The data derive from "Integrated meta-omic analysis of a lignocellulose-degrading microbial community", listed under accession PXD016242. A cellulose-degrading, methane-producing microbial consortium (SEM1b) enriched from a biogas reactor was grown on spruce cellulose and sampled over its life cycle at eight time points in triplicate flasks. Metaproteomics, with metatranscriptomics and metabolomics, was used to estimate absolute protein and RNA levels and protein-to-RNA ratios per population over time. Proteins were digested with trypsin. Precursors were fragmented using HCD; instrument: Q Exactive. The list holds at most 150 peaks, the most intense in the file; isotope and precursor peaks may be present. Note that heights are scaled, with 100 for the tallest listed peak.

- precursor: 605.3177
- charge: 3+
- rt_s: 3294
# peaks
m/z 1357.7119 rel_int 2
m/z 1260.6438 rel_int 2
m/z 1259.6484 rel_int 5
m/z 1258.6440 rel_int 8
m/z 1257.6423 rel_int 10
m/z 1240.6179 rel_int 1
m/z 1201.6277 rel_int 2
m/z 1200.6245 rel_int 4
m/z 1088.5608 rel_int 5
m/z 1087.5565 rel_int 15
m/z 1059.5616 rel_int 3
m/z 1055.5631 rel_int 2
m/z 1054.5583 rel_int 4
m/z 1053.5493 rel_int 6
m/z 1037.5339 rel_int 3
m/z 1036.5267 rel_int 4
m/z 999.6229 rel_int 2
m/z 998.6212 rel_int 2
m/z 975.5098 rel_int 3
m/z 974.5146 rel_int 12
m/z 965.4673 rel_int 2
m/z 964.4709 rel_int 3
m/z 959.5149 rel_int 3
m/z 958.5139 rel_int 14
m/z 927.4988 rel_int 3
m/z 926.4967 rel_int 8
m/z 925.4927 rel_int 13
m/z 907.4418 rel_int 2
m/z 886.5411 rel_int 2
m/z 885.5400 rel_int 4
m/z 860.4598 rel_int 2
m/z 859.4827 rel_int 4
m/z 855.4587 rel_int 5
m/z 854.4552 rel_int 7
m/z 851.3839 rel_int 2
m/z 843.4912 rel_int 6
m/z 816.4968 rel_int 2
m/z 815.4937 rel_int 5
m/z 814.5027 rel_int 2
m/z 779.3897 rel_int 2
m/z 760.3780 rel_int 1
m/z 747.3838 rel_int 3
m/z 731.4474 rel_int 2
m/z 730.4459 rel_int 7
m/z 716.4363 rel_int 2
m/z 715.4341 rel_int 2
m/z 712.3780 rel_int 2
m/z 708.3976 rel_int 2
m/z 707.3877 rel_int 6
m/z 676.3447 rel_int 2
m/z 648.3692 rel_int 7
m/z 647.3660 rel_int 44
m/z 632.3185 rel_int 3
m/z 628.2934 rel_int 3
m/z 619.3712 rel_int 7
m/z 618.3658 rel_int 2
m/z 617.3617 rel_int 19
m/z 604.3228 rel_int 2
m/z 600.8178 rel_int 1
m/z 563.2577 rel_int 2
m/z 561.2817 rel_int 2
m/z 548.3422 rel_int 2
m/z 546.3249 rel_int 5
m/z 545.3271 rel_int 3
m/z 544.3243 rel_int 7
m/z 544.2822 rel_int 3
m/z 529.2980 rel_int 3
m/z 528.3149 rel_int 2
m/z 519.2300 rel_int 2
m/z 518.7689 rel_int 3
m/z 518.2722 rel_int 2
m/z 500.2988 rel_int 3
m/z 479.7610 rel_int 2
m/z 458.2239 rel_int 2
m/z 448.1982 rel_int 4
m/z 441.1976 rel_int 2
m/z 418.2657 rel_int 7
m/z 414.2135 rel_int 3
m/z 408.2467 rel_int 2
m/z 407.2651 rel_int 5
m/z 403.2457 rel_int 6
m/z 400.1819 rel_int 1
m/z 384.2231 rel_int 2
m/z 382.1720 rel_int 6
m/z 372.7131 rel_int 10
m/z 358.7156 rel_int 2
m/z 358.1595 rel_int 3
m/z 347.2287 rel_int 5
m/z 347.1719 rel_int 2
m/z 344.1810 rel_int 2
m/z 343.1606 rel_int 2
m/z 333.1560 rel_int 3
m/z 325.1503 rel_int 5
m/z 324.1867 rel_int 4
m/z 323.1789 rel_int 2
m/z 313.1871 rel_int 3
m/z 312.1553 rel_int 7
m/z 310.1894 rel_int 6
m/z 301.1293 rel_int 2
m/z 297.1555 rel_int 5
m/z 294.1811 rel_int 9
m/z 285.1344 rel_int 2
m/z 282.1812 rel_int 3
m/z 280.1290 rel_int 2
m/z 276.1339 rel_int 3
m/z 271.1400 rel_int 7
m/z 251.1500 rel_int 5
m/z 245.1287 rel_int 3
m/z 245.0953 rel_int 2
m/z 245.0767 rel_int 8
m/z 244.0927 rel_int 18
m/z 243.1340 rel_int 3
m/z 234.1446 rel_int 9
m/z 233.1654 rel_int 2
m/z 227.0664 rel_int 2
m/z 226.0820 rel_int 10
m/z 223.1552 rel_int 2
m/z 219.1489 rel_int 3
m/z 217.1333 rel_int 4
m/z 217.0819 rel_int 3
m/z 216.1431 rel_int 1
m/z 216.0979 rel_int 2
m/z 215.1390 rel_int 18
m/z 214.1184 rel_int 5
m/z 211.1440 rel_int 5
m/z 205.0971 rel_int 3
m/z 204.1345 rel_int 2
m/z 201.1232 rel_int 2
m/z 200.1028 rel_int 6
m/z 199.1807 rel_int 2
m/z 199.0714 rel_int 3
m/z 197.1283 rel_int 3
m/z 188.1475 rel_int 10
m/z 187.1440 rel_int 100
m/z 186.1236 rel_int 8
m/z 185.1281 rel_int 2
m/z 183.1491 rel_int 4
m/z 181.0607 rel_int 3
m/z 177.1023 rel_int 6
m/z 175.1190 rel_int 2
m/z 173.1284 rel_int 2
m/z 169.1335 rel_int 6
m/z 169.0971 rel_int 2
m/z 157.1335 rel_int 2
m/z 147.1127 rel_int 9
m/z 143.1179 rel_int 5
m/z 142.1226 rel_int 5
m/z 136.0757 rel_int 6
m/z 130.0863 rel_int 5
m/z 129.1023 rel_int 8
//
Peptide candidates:
1. TIENVGFQAFYHLFK: 0.99
Mods: none
Chemical formula: C88H124N20O22
Precursor error: +6.3 ppm
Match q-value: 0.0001
Source protein: TetR family transcriptional regulator (COPRO5265_1384, B5Y606)
Protein's organism: Coprothermobacter proteolyticus
Ions assigned: 147.11: y1, 294.18: y2, 407.27: y3, 204.13: y3^2, 544.32: y4, 707.39: y5, 854.46: y6, 925.49: y7, 1053.55: y8, 1200.62: y9, 600.82: y9^2, 1257.64: y10, 215.14: b2, 344.18: b3, 458.22: b4, 129.10: y1-18, 130.09: y1-17, 1036.53: y8-17, 518.77: y8-17^2, 1240.62: y10-17, 197.13: b2-18, 441.20: b4-17, 187.14: a2, 271.14: NVG internal, 325.15: ENV-18 internal, 333.16: GFQ internal, 343.16: ENV internal, 347.17: FQA internal, 400.18: ENVG internal, 414.21: YHL internal, 448.20: FYH internal, 561.28: FYHL internal, 136.08: Y immonium, 188.15: a2 isotope, 216.14: b2 isotope, 545.33: y4 isotope, 708.40: y5 isotope, 855.46: y6 isotope, 926.50: y7 isotope, 927.50: y7 2nd isotope, 1037.53: y8-17 isotope, 1054.56: y8 isotope, 1055.56: y8 2nd isotope, 1201.63: y9 isotope, 1258.64: y10 isotope, 1259.65: y10 2nd isotope, 1260.64: y10 3rd isotope